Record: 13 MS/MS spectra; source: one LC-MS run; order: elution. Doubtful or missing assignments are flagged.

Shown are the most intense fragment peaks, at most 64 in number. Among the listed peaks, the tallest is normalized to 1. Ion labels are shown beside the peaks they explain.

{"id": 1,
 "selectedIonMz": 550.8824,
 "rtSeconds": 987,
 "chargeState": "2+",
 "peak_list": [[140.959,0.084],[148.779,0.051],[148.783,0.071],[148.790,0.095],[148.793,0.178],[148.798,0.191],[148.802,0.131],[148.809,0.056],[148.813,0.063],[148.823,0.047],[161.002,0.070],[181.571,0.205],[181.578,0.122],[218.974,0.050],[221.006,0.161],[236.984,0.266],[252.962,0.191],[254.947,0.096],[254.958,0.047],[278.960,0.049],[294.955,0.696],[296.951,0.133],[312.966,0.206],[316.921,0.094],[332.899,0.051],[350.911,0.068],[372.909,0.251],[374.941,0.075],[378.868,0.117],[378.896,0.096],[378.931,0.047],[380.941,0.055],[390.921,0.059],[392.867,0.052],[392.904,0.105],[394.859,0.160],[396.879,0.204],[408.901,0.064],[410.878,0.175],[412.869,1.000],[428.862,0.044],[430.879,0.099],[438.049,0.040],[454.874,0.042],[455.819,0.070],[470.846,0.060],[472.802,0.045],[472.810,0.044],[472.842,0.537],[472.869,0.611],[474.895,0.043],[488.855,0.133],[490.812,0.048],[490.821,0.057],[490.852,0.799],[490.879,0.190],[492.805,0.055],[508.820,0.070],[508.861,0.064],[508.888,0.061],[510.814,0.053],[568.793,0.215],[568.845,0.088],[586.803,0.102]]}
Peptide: unassigned

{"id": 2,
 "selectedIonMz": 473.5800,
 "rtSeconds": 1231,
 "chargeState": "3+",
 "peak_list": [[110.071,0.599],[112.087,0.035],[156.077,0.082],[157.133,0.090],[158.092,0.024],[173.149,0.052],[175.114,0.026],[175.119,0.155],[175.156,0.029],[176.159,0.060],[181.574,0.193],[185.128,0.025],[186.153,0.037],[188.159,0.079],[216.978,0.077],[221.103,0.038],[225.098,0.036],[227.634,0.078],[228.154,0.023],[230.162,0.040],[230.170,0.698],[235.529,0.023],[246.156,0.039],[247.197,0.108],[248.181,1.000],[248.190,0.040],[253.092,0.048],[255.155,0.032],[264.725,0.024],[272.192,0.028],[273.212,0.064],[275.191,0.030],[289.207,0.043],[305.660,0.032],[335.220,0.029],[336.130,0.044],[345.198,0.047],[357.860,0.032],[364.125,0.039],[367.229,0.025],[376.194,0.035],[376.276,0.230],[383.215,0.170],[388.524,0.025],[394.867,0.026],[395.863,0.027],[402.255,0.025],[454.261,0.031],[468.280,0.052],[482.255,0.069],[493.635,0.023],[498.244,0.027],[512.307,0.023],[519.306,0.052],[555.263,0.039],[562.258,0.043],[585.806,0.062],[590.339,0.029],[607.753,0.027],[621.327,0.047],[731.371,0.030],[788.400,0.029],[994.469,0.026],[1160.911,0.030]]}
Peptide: no reliable match

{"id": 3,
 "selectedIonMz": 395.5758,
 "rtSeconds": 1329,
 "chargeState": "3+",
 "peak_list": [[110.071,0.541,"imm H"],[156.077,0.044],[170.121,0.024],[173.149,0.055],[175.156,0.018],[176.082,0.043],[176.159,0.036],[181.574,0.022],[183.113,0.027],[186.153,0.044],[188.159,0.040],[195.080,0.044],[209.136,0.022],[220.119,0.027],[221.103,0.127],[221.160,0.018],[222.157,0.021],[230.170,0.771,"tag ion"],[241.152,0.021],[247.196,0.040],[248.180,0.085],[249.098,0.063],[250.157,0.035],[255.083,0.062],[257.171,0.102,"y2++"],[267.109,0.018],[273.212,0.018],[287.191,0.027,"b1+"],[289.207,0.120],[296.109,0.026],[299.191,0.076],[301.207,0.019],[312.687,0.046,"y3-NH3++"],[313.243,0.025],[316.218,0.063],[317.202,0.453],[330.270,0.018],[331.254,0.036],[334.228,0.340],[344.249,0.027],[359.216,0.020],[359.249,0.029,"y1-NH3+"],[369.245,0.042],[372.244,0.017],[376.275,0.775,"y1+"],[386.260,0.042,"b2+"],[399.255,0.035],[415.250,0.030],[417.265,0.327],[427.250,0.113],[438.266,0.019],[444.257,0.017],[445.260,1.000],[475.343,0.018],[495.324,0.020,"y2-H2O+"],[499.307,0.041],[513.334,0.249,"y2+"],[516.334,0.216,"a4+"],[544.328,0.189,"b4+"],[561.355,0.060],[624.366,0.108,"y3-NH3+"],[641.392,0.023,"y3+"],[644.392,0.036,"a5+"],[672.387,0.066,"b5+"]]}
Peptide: [+229.1629]-GVSAQHK[+229.1629]
Confidence: more likely than not, 70%
Other possibilities: another sequence or form (less likely, 30%)

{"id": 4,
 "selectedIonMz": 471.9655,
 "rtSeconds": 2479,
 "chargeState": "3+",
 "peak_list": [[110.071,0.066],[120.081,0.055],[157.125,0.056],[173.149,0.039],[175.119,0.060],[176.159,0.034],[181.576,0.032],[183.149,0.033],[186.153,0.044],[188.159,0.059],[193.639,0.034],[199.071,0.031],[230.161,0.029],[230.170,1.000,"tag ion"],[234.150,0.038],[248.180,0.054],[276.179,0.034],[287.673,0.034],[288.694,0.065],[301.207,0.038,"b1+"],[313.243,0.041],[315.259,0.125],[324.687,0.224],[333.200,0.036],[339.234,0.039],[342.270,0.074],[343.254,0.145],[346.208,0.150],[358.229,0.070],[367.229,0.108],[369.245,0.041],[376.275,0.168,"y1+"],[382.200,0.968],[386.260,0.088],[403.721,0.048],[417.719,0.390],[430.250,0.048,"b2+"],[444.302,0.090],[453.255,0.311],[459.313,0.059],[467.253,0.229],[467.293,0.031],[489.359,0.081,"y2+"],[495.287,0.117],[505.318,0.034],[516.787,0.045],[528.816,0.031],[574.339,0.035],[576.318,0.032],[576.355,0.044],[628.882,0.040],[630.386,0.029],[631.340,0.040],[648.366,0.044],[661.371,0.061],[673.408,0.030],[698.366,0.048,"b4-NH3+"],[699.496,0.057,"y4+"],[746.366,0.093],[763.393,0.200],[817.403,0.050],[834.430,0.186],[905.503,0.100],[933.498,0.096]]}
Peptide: [+229.1629]-AEERPILK[+229.1629]
Confidence: more likely than not, 80%
Other possibilities: another sequence or form (less likely, 20%)

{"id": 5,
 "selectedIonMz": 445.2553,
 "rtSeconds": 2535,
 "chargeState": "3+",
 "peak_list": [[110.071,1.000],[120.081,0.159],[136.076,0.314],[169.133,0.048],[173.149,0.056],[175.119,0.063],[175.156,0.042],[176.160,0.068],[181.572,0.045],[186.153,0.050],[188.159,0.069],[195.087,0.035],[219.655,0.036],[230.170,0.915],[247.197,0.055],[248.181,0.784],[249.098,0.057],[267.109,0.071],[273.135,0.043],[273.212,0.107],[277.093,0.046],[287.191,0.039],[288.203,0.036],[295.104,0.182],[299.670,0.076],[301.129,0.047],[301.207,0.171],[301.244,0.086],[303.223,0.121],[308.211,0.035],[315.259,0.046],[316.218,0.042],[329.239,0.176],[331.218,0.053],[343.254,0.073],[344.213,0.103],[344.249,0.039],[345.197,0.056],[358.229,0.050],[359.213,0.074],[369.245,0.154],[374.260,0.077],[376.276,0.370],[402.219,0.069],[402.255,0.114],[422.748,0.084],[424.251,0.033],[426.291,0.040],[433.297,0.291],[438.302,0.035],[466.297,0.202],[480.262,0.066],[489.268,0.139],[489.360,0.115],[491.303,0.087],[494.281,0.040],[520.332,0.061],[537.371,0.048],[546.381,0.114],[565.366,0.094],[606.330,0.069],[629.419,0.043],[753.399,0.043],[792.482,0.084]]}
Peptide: unidentified

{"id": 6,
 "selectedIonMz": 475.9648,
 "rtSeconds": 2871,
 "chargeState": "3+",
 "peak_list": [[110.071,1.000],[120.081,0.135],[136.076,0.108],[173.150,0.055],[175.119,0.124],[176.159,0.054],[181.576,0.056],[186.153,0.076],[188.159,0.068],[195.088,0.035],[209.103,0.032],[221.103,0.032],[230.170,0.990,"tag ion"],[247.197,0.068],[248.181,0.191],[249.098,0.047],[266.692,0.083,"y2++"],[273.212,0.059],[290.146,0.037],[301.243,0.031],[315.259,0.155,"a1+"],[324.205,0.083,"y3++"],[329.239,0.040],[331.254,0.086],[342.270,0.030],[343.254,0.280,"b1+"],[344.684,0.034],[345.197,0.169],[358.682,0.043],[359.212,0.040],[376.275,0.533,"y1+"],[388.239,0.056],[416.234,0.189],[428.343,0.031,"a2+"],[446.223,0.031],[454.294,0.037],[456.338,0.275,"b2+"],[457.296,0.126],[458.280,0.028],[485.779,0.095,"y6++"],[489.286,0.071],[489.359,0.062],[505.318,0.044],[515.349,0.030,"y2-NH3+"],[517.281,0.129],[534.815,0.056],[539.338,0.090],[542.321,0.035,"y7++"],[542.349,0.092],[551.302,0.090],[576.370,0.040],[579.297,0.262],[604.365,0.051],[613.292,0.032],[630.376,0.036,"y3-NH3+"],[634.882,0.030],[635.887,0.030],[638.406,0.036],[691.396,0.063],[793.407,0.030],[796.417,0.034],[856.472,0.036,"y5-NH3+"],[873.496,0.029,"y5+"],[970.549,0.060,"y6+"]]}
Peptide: [+229.1629]-ILPPEDRK[+229.1629]
Confidence: highly likely, 90%
Bond coverage: 6 of 7 | Taxon: Mus musculus | Order not fixed by the main ion series: P4-E5

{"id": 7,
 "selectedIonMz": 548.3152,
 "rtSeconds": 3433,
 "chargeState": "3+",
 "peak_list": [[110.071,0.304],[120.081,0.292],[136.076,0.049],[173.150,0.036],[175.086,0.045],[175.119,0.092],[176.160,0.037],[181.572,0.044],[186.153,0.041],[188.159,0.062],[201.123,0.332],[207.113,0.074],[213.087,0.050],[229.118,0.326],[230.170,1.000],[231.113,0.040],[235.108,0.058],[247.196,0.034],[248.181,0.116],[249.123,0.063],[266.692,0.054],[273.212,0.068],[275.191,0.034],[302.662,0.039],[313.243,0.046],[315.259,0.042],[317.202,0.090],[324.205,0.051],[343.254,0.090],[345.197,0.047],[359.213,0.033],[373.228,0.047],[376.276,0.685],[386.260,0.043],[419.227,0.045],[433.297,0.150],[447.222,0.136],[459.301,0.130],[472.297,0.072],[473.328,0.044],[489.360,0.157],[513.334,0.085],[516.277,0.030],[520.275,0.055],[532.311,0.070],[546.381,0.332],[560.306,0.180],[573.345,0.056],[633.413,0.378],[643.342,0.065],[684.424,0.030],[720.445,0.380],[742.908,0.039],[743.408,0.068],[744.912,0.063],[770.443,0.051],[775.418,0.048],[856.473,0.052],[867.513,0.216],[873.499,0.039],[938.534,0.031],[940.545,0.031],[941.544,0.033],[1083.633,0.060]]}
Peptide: none found

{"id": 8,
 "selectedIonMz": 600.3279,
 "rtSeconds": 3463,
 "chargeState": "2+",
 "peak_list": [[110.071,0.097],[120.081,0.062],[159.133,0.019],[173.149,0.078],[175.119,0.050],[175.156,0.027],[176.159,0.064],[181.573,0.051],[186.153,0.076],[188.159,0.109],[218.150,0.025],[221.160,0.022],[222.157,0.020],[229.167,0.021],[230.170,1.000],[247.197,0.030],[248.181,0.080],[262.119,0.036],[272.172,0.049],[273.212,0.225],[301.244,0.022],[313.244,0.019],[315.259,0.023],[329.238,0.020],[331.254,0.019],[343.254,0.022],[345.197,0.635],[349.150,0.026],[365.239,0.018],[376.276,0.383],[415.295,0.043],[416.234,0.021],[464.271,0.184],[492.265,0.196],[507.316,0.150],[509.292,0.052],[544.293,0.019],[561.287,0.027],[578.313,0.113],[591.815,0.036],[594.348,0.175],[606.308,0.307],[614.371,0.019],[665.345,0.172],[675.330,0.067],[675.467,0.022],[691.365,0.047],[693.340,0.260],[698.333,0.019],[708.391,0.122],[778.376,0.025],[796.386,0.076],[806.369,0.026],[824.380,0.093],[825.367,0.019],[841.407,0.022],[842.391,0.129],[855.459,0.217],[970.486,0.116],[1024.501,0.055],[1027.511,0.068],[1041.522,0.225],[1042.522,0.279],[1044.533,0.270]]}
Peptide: unidentified

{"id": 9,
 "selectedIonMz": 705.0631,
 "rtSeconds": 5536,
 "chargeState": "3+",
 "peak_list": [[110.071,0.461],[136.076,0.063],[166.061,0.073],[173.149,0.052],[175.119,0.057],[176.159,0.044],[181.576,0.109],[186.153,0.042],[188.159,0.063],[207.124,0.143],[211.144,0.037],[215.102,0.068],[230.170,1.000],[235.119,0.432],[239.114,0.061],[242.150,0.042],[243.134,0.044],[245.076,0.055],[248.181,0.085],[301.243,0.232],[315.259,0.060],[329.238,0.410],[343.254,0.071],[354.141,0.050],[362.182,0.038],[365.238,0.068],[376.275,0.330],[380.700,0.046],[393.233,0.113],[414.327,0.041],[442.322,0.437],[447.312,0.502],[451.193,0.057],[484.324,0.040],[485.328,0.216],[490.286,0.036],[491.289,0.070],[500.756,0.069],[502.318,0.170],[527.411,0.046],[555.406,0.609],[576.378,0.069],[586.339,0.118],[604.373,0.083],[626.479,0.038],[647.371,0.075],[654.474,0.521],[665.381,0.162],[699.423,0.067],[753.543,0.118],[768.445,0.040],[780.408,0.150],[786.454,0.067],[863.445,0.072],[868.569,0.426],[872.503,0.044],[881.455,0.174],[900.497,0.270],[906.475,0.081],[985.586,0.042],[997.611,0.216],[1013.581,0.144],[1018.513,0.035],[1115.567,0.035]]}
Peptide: no reliable match

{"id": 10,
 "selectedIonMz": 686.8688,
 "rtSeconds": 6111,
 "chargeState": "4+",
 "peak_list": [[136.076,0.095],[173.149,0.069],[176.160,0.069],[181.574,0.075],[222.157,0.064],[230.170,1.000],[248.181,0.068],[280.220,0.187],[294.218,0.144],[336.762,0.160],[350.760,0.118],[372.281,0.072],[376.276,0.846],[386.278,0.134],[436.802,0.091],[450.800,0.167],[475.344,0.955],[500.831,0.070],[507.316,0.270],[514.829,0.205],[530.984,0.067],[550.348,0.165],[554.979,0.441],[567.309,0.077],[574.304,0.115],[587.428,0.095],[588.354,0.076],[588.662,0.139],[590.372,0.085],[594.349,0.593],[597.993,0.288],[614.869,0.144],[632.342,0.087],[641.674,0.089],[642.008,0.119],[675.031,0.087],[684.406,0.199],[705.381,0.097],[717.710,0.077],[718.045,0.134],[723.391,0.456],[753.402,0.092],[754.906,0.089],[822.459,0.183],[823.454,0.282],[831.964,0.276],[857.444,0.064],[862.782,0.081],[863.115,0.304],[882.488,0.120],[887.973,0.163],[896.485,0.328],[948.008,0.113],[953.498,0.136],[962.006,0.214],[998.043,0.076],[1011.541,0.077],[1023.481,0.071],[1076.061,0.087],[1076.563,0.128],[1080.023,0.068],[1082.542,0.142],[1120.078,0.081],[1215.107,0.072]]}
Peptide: unidentified

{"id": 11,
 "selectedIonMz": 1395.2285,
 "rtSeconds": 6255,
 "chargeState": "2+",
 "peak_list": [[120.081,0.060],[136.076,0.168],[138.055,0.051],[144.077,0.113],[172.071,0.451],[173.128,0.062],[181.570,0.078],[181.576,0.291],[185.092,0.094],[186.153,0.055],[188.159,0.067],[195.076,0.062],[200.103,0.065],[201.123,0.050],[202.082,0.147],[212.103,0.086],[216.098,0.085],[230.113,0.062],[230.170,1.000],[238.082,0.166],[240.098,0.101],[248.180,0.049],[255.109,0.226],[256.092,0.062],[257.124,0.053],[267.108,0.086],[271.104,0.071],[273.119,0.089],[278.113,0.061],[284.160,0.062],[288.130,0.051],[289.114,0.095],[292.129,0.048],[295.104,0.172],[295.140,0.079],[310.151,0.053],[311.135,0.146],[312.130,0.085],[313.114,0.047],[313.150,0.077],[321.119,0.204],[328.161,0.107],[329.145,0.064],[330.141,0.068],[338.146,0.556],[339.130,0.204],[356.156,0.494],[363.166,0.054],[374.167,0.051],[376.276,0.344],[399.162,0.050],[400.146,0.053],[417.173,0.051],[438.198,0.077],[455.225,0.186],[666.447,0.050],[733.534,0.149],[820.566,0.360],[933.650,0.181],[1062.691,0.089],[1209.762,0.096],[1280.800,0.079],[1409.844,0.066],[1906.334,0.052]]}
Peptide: none found

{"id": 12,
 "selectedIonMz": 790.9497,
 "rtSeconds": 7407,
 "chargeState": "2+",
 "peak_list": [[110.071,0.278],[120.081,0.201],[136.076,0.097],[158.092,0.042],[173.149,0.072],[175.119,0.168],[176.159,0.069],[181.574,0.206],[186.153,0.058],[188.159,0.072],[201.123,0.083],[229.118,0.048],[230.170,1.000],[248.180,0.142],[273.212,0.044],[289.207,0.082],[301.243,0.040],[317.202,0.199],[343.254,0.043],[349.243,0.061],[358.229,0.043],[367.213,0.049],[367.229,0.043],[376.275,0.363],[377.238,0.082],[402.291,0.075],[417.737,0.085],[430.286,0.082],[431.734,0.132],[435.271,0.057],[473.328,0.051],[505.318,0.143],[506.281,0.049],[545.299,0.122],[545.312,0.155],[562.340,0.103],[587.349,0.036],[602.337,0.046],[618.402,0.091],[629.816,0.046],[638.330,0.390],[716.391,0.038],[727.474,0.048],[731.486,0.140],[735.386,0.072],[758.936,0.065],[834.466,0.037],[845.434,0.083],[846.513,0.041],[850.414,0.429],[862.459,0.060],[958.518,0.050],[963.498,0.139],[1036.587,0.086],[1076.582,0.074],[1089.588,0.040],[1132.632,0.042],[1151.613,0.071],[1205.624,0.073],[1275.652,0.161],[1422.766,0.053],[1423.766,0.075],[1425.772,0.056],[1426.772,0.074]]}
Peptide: not identified

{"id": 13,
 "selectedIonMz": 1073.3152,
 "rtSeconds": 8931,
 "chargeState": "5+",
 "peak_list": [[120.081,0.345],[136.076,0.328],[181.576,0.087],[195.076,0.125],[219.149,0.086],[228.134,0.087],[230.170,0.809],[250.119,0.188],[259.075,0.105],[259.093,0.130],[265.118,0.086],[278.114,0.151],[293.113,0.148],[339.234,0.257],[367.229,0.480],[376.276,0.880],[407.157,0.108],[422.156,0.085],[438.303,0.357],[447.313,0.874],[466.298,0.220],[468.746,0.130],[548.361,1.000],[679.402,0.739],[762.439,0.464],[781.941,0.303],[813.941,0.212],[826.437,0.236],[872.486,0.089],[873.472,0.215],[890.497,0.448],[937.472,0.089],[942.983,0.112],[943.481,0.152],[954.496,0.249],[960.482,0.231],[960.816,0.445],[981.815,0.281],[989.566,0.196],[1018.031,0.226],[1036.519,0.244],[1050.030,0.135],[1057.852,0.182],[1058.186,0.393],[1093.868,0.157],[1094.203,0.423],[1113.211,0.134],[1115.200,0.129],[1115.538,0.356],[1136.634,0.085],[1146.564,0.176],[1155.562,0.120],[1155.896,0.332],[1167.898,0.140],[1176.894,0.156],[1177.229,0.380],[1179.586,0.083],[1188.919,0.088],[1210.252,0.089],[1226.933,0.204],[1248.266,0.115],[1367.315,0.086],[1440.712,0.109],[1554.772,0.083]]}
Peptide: no confident match

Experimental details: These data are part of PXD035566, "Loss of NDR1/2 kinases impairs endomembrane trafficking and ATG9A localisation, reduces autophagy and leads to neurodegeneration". Material from Mus musculus was analysed. Sample details: strain: C57BL/6J background; material: hippocampus; time: postnatal day 20; extract: total proteome (phospho-enrichment flow-through), high-pH reversed-phase fraction; tmt mix: 5 control and 5 Ndr1/2 double knockout hippocampi; fraction: high-pH fraction 4. Cleavage enzyme: trypsin. The measurements used Orbitrap Eclipse as the mass spectrometer and HCD for fragmentation.